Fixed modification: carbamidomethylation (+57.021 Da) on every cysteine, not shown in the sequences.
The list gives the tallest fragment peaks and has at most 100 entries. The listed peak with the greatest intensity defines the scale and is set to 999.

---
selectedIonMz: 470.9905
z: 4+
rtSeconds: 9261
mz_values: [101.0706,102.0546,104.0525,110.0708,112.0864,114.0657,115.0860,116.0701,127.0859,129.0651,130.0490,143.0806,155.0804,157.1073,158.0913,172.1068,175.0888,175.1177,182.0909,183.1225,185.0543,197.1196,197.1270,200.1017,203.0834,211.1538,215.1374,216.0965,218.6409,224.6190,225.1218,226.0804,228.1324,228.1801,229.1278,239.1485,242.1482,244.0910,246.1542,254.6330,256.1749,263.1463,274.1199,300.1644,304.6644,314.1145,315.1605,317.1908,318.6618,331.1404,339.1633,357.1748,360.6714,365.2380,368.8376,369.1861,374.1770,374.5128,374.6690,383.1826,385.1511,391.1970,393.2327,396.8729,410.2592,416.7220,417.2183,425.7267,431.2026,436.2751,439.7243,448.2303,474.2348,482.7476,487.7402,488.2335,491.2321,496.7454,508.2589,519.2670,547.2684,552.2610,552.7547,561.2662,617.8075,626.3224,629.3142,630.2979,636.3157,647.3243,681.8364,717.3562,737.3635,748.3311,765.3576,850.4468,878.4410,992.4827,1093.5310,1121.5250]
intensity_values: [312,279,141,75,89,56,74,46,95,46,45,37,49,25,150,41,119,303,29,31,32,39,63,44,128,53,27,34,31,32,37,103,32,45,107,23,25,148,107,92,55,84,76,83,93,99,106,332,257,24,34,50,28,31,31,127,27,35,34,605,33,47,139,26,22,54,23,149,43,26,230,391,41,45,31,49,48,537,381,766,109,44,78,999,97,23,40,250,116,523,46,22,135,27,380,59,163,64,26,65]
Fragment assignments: b9 2+ (561.2662), y5 (519.2670), b6 2+ (383.1826), b8 2+ (496.7454), y6 (647.3243), y4 (448.2303), b4 (508.2589), b6 (765.3576), y3 (317.1908), immonium Q (101.0706), y1 (175.1177), immonium E (102.0546), b5 2+ (318.6618), y6-NH3 (630.2979), b7 2+ (439.7243), b7 (878.4410), y1-NH3 (158.0913), DQ internal (244.0910), immonium M (104.0525), b3 (393.2327), a6 (737.3635), AM internal (203.0834), AM-CO internal (175.0888), b5 (636.3157), y2-NH3 (229.1278), y2 (246.1542), b10 2+ (617.8075), b4 2+ (254.6330), immonium R-NH3 (112.0864), y3-NH3 (300.1644), b9-NH3 2+ (552.7547), AMA internal (274.1199), immonium H (110.0708), AA-CO internal (115.0860), b9 (1121.5250), b8 (992.4827), a7 (850.4468), b2 (256.1749), EIN internal (357.1748), b8-NH3 2+ (488.2335), b4-NH3 (491.2321), b11 2+ (681.8364), a2 (228.1801), b9-H2O 2+ (552.2610), QA internal (200.1017), y4-NH3 (431.2026), QA-CO internal (172.1068), b3 2+ (197.1196), AA internal (143.0806), b9 3+ (374.5128), b6-NH3 2+ (374.6690), EIN-H2O internal (339.1633), DQ-CO internal (216.0965), IN internal (228.1324), y4 2+ (224.6190), a3 (365.2380), b8-H2O 2+ (487.7402), b6-H2O 2+ (374.1770), b6-NH3 (748.3311), a9 (1093.5310), LQ internal (242.1482), y1-H2O (157.1073), QAM internal (331.1404), b2-NH3 (239.1485), b12 2+ (717.3562)
Peptide call: RVHDQEINELQAMAAR (firm)
Elemental formula: C77H129N27O26S; Share of listed intensity explained: 83%; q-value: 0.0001; From protein: Uncharacterized protein (Bm12386, A0A4E9F1V6); Order taken from the database: R1-V2

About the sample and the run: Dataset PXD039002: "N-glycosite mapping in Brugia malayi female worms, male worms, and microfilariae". The sample under study is from Brugia malayi. Experimental condition: material: whole worms; time: adult male; treatment: PNGase F deglycosylation in 18O water; extract: total tryptic peptides (no enrichment). enzyme=trypsin. MS/MS acquired on Q Exactive.